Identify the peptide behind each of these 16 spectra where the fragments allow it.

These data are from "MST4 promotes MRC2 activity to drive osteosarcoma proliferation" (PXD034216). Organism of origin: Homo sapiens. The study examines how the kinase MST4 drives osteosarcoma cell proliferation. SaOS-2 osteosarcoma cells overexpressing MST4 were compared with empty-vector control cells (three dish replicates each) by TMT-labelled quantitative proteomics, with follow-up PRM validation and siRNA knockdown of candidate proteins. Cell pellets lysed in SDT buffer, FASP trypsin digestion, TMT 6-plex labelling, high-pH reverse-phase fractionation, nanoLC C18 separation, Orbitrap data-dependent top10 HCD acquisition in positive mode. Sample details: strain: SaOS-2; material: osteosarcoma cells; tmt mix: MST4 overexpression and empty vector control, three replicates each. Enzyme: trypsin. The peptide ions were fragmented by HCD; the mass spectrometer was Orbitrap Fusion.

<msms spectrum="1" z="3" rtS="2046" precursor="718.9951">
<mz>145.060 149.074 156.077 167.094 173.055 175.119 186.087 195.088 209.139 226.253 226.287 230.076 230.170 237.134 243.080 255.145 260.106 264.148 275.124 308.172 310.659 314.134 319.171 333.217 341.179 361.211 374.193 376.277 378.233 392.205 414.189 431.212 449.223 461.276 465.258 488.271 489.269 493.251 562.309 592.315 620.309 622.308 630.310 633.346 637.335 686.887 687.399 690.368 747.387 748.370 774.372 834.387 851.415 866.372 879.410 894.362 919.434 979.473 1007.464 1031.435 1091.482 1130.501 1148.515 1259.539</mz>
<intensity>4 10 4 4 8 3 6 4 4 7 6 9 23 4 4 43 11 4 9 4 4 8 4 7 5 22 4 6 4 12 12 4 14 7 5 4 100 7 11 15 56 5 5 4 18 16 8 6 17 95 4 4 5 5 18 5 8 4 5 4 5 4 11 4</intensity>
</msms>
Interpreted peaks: y2 +HV = 255.145, y3 +H = 392.205, y4 +G = 449.223, y5 +L = 562.309, y6 +A = 633.346, y7 +G = 690.368, y8 +G = 747.387, y8 2+ = 374.193, y10 +GD = 919.434, y12 +GD = 1091.482, y13 +G = 1148.515, b1 +(+229.16)-M = 361.211, b2 +Q = 489.269, b3 +M = 620.309, b4 +Q = 748.370, b5 +M = 879.410, b6 +Q = 1007.464, y2-H2O = 237.134, y4-H2O = 431.212, y13-H2O = 1130.501, y14-NH3 = 1259.539, a1 = 333.217, a2 = 461.276, a3 = 592.315, a5 = 851.415, a6 = 979.473, GD-CO internal = 145.060, GH-CO internal = 167.094, GD internal = 173.055, QG internal = 186.087, GH internal = 195.088, GGD internal = 230.076, QM internal = 260.106, HH internal = 275.124, LGH internal = 308.172, whole tag = 230.170
Possible sequences:
1. (+229.16)-MQMQMQGGDGDGGALGHHV (prob. 0.99)
Theoretical neutral mass: 2153.9608 Da; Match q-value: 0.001; Source protein: Septin-2 (SEPTIN2, Q15019); Species: Homo sapiens

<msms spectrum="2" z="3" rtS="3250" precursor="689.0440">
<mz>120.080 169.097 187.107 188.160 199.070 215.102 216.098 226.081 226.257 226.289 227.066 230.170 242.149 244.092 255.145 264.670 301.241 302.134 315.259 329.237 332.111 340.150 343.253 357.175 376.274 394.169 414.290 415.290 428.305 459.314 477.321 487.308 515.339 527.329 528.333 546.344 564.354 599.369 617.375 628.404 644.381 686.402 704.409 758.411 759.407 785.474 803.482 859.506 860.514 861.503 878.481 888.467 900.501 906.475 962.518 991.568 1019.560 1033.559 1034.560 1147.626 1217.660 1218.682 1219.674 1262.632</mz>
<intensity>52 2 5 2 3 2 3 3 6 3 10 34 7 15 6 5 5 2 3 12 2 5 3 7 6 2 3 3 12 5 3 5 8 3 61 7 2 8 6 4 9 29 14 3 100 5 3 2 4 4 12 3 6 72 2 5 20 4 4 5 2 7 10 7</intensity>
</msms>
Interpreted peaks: no assignments
Possible sequences: unassigned

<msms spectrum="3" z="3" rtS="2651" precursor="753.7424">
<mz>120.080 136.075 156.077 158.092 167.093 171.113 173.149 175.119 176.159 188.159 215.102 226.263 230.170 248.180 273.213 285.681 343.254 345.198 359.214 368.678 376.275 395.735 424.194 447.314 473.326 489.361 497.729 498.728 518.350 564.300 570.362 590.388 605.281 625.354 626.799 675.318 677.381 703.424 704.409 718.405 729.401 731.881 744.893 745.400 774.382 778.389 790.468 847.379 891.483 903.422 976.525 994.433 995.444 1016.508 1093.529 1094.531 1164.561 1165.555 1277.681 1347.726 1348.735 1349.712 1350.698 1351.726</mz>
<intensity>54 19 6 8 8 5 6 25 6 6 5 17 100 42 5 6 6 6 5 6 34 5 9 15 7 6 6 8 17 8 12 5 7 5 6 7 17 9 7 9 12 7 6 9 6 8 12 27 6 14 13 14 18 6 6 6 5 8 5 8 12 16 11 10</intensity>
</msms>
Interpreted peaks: y1 +K(+229.16) = 376.275, y2 +H(+57.02) = 570.362, y2 2+ = 285.681, b3 +(+229.16)-NYG = 564.300, b4 +I = 677.381, b5 +L = 790.468, b7 +AD = 976.525, Y immonium = 136.075, whole tag = 230.170
Possible sequences:
1. (+229.16)-NYGILADATEQVGQH(+57.02)K(+229.16) (prob. 0.40)

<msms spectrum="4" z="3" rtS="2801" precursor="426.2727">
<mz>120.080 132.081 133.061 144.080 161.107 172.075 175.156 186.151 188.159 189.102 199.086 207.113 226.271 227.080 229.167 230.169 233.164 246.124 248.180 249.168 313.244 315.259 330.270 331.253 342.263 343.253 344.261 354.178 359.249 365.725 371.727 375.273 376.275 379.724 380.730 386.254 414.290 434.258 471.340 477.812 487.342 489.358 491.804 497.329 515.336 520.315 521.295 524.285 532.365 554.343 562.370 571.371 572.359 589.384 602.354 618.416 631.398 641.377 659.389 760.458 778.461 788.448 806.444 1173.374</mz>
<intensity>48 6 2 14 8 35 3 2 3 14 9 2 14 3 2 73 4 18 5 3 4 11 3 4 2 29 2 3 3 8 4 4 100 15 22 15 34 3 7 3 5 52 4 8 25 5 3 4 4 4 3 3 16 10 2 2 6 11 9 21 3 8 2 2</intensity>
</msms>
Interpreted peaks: no assignments
Possible sequences: unknown

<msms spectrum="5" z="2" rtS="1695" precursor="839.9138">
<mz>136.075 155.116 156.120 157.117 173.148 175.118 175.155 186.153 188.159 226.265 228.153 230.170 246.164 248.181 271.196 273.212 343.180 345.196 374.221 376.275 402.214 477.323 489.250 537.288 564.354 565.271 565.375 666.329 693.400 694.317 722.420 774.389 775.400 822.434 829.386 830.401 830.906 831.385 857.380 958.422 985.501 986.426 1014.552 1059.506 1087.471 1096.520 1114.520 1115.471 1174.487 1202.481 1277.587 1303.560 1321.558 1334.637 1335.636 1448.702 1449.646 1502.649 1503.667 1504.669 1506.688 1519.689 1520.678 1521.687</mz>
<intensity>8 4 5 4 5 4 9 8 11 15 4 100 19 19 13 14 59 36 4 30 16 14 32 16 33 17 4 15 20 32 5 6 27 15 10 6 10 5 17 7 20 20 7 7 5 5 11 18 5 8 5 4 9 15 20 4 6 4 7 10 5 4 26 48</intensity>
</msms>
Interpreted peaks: y1 +K(+229.16) = 376.275, y2 +T = 477.323, y3 +S = 564.354, y4 +E = 693.400, y5 +E = 822.434, y6 +Y = 985.501, y8 +YE = 1277.587, y9 +G = 1334.637, b1 +(+229.16)-N(+0.98) = 345.196, b2 +G = 402.214, b3 +Y = 565.271, b4 +E = 694.317, b5 +Y = 857.380, b6 +E = 986.426, b7 +E = 1115.471, b8 +S = 1202.481, b9 +T = 1303.560, y7-H2O = 1096.520, a2 = 374.221, a3 = 537.288, a4 = 666.329, a5 = 829.386, a7 = 1087.471, p-H2O 2+ = 830.906, p-NH3 2+ = 831.385, Y immonium = 136.075, whole tag = 230.170, y9 isotope = 1335.636
Possible sequences:
1. (+229.16)-N(+0.98)GYEYEESTK(+229.16) (prob. 0.99)
Theoretical neutral mass: 1677.8139 Da; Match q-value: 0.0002; Source protein: WD repeat and HMG-box DNA-binding protein 1 (WDHD1, O75717); Species: Homo sapiens

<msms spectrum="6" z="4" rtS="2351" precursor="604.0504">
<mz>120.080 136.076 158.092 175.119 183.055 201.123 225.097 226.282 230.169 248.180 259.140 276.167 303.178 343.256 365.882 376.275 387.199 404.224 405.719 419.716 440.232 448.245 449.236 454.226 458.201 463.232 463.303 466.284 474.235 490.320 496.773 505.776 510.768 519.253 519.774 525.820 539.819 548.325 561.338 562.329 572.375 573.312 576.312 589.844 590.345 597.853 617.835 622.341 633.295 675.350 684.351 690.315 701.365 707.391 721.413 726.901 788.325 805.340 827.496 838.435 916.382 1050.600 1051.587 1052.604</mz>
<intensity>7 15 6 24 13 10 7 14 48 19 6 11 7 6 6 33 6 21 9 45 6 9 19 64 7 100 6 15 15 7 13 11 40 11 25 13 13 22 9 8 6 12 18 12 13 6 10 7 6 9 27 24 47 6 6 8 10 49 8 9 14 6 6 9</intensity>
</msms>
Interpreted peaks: y1 +R = 175.119, y2 +T = 276.167, y3 +Q = 404.224, y4 +D = 519.253, y5 +N = 633.295, y6 +G = 690.315, y7 +N(+0.98) = 805.340, b2 +(+229.16)-ED = 474.235, b3 +V = 573.312, b4 +Q = 701.365, b5 2+ +H = 419.716, b6 2+ +S = 463.232, b7 2+ +I = 519.774, b8 2+ +I = 576.312, b10 2+ +TD = 684.351, y1-NH3 = 158.092, y2-NH3 = 259.140, y3-NH3 = 387.199, y8-NH3 = 916.382, y8-H2O 2+ = 458.201, b6-H2O 2+ = 454.226, b7-H2O 2+ = 510.768, b9-H2O 2+ = 617.835, b10-H2O 2+ = 675.350, SI internal = 201.123, HS internal = 225.097, whole tag = 230.169
Possible sequences:
1. (+229.16)-EDVQHSIITDLQN(+0.98)GNDQTR (prob. 0.90)
Theoretical neutral mass: 2412.1720 Da; Source protein: DNA polymerase delta catalytic subunit (POLD1, P28340); Species: Homo sapiens

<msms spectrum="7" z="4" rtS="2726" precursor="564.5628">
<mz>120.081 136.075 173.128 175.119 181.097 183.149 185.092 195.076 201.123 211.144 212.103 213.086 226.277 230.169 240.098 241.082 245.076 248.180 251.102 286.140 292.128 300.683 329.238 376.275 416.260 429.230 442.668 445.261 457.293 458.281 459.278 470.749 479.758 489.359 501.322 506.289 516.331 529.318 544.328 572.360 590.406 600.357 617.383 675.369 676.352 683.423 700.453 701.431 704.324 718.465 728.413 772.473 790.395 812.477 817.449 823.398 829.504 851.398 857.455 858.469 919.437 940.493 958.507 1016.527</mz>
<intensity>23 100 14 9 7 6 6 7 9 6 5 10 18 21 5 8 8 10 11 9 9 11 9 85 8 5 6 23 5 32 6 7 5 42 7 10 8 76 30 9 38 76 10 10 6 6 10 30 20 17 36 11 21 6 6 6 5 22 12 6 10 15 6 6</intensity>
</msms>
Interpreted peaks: y1 +K(+229.16) = 376.275, y2 +I = 489.359, y3 +T = 590.406, y4 +Q = 718.465, b1 +(+229.16)-V = 329.238, b2 +E = 458.281, b3 +A = 529.318, b4 +A = 600.357, b5 +Q = 728.413, b6 +E = 857.455, b7 +T = 958.507, y4-H2O = 700.453, y4-NH3 = 701.431, y5-NH3 = 829.504, b7-H2O = 940.493, a3 = 501.322, a4 = 572.360, TV-CO internal = 173.128, TV internal = 201.123, VAD internal = 286.140, YQ internal = 292.128, Y immonium = 136.075, whole tag = 230.169
Possible sequences:
1. (+229.16)-VEAAQETVADYQQTIK(+229.16) with an M+3 precursor (prob. 0.99)
Theoretical neutral mass: 2251.2102 Da; Source protein: Dynactin subunit 1 (DCTN1, Q14203); Species: Homo sapiens

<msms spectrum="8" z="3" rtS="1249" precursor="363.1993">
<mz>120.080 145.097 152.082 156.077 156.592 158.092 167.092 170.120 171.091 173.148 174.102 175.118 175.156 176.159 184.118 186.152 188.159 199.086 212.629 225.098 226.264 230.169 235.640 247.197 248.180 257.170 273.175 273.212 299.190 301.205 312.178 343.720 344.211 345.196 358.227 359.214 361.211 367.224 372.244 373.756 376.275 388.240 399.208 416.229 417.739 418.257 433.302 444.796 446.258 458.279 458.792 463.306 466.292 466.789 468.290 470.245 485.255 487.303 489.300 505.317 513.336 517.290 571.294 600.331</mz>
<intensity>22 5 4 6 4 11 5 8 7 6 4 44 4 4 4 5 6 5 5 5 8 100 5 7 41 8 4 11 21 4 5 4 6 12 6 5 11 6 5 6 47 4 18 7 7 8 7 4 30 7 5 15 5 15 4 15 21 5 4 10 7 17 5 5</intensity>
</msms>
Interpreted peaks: y1 +R = 175.118, y2 +H = 312.178, y2 2+ = 156.592, y3 +S = 399.208, y4 +A = 470.245, y5 +T = 571.294, b1 +(+229.16)-S(-18.01) = 299.190, b2 +F = 446.258, b3 +A = 517.290, y1-NH3 = 158.092, b4-H2O = 600.331, a3 = 489.300, F immonium = 120.080, whole tag = 230.169
Possible sequences:
1. (+229.16)-S(-18.01)FATASHR (prob. 0.90)
Theoretical neutral mass: 1086.5773 Da; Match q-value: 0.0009; Source protein: Bcl-2-associated transcription factor 1 (BCLAF1, Q9NYF8); Species: Homo sapiens

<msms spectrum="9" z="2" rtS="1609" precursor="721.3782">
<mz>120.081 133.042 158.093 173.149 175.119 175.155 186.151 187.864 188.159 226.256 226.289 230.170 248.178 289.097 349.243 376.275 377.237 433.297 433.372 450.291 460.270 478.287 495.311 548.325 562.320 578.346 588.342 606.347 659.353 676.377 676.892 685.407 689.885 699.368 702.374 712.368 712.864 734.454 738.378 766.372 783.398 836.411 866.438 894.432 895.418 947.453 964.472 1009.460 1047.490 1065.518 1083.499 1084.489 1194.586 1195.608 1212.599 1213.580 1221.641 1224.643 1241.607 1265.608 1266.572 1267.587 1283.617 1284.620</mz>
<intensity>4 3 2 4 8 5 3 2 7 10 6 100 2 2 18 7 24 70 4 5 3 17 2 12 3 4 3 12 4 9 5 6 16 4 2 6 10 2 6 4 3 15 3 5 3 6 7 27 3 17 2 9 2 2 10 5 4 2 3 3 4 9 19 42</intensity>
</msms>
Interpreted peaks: y1 +K(+229.16) = 376.275, y2 +G = 433.297, y3 +N(+0.98) = 548.325, y4 +Q = 676.377, y5 +C(+57.02) = 836.411, y6 +Q = 964.472, y7 +T = 1065.518, b1 +(+229.16)-F = 377.237, b2 +T = 478.287, b3 +Q = 606.347, b4 +C(+57.02) = 766.372, b5 +Q = 894.432, b6 +N(+0.98) = 1009.460, y4-NH3 = 659.353, y6-NH3 = 947.453, b2-H2O = 460.270, b3-H2O = 588.342, a1 = 349.243, a2 = 450.291, a3 = 578.346, a4 = 738.378, a5 = 866.438, p-H2O 2+ = 712.368, p-NH3 2+ = 712.864, QC(+57.02) internal = 289.097, F immonium = 120.081, C(cam) immonium = 133.042, whole tag = 230.170
Possible sequences:
1. (+229.16)-FTQC(+57.02)QN(+0.98)GK(+229.16) (prob. 0.99)
Theoretical neutral mass: 1440.7437 Da; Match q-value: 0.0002; Source protein: Structural maintenance of chromosomes protein 2 (SMC2, O95347); Species: Homo sapiens

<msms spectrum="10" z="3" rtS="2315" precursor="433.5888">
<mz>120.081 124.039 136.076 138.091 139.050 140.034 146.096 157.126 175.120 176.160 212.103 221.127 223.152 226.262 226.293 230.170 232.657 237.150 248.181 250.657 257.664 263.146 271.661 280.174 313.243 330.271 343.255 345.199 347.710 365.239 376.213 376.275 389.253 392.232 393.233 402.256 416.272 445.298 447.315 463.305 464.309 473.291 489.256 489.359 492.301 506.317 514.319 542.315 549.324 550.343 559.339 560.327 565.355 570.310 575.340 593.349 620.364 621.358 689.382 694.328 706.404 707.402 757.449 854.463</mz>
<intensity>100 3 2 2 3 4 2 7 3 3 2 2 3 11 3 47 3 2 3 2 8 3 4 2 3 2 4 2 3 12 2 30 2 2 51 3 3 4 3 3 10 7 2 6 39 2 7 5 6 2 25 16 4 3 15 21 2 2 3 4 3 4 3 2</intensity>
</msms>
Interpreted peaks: y1 +K(+229.16) = 376.275, y2 +S(-18.01) = 445.298, y2 2+ = 223.152, y3 +N = 559.339, y3 2+ = 280.174, y4 +F = 706.404, b1 +(+229.16)-Y = 393.233, b2 +V = 492.301, b3 +T = 593.349, b5 +FN = 854.463, y3-NH3 = 542.315, y3-NH3 2+ = 271.661, y4-NH3 = 689.382, b3-H2O = 575.340, a1 = 365.239, a2 = 464.309, a3 = 565.355, F immonium = 120.081, Y immonium = 136.076, whole tag = 230.170
Possible sequences:
1. (+229.16)-YVTFNS(-18.01)K(+229.16) (prob. 0.90)
Theoretical neutral mass: 1297.7436 Da; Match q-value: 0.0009; Source protein: Sodium-coupled neutral amino acid symporter 1 (SLC38A1, Q9H2H9); Species: Homo sapiens

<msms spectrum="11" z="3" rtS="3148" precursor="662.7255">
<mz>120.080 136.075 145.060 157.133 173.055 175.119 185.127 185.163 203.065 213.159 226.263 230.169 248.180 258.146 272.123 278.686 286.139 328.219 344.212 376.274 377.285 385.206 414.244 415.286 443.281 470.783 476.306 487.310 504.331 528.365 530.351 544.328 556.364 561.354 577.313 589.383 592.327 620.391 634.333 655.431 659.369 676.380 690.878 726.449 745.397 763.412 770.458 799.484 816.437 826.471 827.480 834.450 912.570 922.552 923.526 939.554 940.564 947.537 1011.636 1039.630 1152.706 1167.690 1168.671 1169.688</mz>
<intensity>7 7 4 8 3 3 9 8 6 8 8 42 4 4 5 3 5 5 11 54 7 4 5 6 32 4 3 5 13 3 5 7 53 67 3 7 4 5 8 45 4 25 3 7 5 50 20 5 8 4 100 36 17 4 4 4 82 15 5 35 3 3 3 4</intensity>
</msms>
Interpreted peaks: y1 +K(+229.16) = 376.274, y2 +Q = 504.331, y3 +G = 561.354, y4 +D = 676.380, y5 +S = 763.412, y6 +A = 834.450, y7 +L = 947.537, b1 +(+229.16)-N = 344.212, b2 +V = 443.281, b3 +I = 556.364, b4 +V = 655.431, b5 +N(+0.98) = 770.458, b6 +G = 827.480, b7 +L = 940.564, b8 +V = 1039.630, b9 +L = 1152.706, y2-NH3 = 487.310, y3-NH3 = 544.328, y5-H2O = 745.397, y6-H2O = 816.437, b7-H2O = 922.552, a2 = 415.286, a3 = 528.365, a6 = 799.484, a7 = 912.570, a8 = 1011.636, N(+0.98)G-CO internal = 145.060, LA-CO internal = 157.133, N(+0.98)G internal = 173.055, LA internal = 185.127, VI-CO internal = 185.163, SD internal = 203.065, VI internal = 213.159, VN(+0.98)G internal = 272.123, N(+0.98)GL internal = 286.139, IVN(+0.98)G internal = 385.206, whole tag = 230.169
Possible sequences:
1. (+229.16)-NVIVN(+0.98)GLVLASDGQK(+229.16) (prob. 0.99)
Theoretical neutral mass: 1985.1563 Da; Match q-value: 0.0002; Source protein: Isoleucine--tRNA ligase, cytoplasmic (IARS1, P41252); Species: Homo sapiens

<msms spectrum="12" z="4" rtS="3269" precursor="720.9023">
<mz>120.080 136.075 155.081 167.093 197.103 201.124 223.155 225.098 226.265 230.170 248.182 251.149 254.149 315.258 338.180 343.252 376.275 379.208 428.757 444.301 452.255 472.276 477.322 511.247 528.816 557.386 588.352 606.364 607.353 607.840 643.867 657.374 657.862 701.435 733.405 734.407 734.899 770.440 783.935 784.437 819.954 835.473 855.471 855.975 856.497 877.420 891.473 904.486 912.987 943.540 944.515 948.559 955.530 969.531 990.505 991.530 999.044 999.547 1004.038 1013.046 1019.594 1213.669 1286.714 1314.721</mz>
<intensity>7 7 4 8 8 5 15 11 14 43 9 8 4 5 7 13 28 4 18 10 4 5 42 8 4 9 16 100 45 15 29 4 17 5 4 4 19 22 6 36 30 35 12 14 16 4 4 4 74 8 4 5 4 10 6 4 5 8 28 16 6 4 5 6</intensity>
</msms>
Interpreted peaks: y1 +K(+229.16) = 376.275, y2 +T = 477.322, y3 +E = 606.364, y5 +HI = 856.497, y5 2+ = 428.757, y6 +S = 943.540, y6 2+ = 472.276, y7 2+ +L = 528.816, y10 2+ +AAD = 657.374, y13 2+ +PGV = 783.935, b1 +(+229.16)-L = 343.252, b2 +T = 444.301, b3 +L = 557.386, b5 +YD = 835.473, b6 +I = 948.559, b7 +A = 1019.594, b8 +H(+57.02) = 1213.669, b9 +T = 1314.721, b9 2+ = 657.862, b11 2+ +PG = 734.899, b12 2+ +V = 784.437, b13 2+ +A = 819.954, b14 2+ +A = 855.471, b15 2+ +D = 912.987, b16 2+ +L = 969.531, b17 2+ +S = 1013.046, y3-H2O = 588.352, y4-H2O = 701.435, b17-H2O 2+ = 1004.038, a1 = 315.258, PG internal = 155.081, SH-CO internal = 197.103, LS internal = 201.124, HI-CO internal = 223.155, SH internal = 225.098, HI internal = 251.149, PGV internal = 254.149, LSH internal = 338.180, IAH(+57.02) internal = 379.208, PGVAAD internal = 511.247, Y immonium = 136.075, whole tag = 230.170, b14 2+ isotope = 855.975
Possible sequences:
1. (+229.16)-LTLYDIAH(+57.02)TPGVAADLSHIETK(+229.16) (prob. 0.90)
Theoretical neutral mass: 2879.5799 Da; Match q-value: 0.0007; Source protein: Malate dehydrogenase, mitochondrial (MDH2, P40926); Species: Homo sapiens

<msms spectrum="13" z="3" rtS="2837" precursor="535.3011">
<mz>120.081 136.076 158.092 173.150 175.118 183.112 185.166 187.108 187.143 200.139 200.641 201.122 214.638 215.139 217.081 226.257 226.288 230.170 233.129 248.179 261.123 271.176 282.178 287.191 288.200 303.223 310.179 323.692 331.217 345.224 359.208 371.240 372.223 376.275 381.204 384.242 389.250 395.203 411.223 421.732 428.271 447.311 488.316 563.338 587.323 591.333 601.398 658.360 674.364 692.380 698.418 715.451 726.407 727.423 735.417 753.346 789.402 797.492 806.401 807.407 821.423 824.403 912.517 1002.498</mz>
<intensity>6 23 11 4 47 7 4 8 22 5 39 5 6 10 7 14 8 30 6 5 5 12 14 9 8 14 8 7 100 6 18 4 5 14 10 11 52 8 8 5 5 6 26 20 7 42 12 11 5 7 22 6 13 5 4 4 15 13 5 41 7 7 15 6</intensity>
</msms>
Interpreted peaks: y1 +R = 175.118, y2 +I = 288.200, y3 +T = 389.250, y4 +V = 488.316, y5 +I = 601.398, y6 +N(-17.03) = 698.418, y7 +V = 797.492, y8 +D = 912.517, b1 +(+229.16)-T = 331.217, b2 +P = 428.271, b3 +Y = 591.333, b4 +T = 692.380, b5 +D = 807.407, y1-NH3 = 158.092, y2-NH3 = 271.176, y3-H2O = 371.240, y3-NH3 = 372.223, b4-H2O = 674.364, b5-H2O = 789.402, a1 = 303.223, a3 = 563.338, VT-H2O internal = 183.112, TI-CO internal = 187.143, VT internal = 201.122, TI internal = 215.139, TD internal = 217.081, PY-CO internal = 233.129, PY internal = 261.123, N(-17.03)IVT internal = 411.223, Y immonium = 136.076, whole tag = 230.170
Possible sequences:
1. (+229.16)-TPYTDVN(-17.03)IVTIR (prob. 0.70)

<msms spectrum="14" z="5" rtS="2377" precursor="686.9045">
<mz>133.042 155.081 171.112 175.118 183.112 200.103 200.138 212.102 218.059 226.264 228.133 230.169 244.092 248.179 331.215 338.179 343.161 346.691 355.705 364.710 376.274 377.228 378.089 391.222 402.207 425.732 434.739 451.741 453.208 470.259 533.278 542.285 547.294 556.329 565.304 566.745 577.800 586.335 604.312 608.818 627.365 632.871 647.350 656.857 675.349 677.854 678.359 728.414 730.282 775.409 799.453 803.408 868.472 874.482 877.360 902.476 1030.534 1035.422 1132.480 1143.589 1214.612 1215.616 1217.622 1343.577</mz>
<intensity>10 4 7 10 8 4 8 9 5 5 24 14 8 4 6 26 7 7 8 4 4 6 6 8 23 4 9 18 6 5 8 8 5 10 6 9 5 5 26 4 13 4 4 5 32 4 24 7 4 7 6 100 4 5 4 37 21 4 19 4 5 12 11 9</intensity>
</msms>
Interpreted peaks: no assignments
Possible sequences: not identified

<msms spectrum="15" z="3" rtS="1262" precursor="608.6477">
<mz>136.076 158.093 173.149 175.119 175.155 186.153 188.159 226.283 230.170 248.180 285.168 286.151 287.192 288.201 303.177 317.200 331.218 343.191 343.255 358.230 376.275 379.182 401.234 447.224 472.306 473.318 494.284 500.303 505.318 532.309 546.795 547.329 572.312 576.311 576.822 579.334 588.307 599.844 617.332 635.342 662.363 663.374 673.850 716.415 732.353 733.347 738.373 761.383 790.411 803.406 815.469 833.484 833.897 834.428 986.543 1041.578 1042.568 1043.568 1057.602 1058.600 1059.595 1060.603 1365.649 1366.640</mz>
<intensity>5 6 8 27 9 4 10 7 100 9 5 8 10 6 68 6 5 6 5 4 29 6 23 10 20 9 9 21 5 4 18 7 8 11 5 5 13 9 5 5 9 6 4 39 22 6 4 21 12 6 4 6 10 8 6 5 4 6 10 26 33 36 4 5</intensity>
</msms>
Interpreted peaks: y1 +R = 175.119, y2 +Q = 303.177, y7 2+ = 546.795, b1 +(+229.16)-G = 287.192, b2 +C(+57.02) = 447.224, b4 +LG = 617.332, b5 +N(+0.98) = 732.353, b10 2+ = 761.383, y1-NH3 = 158.093, y2-H2O = 285.168, y2-NH3 = 286.151, a3 = 532.309, whole tag = 230.170
Possible sequences:
1. (+229.16)-GC(+57.02)LGN(+0.98)SK(+229.16)TEDQR (prob. 0.99)
Theoretical neutral mass: 1822.9249 Da; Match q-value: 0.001; Source protein: Guanine nucleotide-binding protein G(s) subunit alpha isoforms short (GNAS, P63092); Species: Homo sapiens

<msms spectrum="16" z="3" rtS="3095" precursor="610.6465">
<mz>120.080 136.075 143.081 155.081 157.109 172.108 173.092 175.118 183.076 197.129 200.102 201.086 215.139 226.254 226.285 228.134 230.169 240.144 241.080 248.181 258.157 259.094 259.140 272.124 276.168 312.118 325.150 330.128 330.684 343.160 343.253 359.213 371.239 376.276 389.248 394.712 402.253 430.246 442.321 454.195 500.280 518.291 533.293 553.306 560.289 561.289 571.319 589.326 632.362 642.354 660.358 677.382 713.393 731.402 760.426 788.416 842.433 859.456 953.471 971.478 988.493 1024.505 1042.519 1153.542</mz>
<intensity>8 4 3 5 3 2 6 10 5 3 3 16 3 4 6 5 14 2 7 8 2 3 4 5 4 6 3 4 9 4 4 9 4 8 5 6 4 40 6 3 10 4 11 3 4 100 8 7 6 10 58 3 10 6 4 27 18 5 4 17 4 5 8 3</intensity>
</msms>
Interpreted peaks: y1 +R = 175.118, y2 +T = 276.168, y3 +I = 389.248, y4 +E(-18.01) = 500.280, y5 +A = 571.319, y6 +A = 642.354, y7 +A = 713.393, y8 +E = 842.433, y9 +E = 971.478, y10 +A = 1042.519, b1 +(+229.16)-E = 359.213, b2 +A = 430.246, b3 +M = 561.289, b4 +V = 660.358, b5 +Q = 788.416, b6 +A = 859.456, b7 +E = 988.493, y1-H2O = 157.109, y2-H2O = 258.157, y2-NH3 = 259.140, y3-H2O = 371.239, y5-H2O = 553.306, y9-H2O = 953.471, y10-H2O = 1024.505, y11-NH3 = 1153.542, a2 = 402.253, a3 = 533.293, a4 = 632.362, a5 = 760.426, AA internal = 143.081, AE(-18.01)-CO internal = 155.081, QA-CO internal = 172.108, AE-CO internal = 173.092, AE(-18.01) internal = 183.076, IT-H2O internal = 197.129, QA internal = 200.102, AE internal = 201.086, IT internal = 215.139, VQ internal = 228.134, EE-H2O internal = 241.080, EE internal = 259.094, EAA internal = 272.124, AEE-H2O internal = 312.118, AAAE(-18.01) internal = 325.150, AEE internal = 330.128, EAAA internal = 343.160, whole tag = 230.169
Possible sequences:
1. (+229.16)-EAMVQAEEAAAE(-18.01)ITR (prob. 0.60)
2. (+229.16)-EAMVQAEEAAAEIT(-18.01)R (prob. 0.10)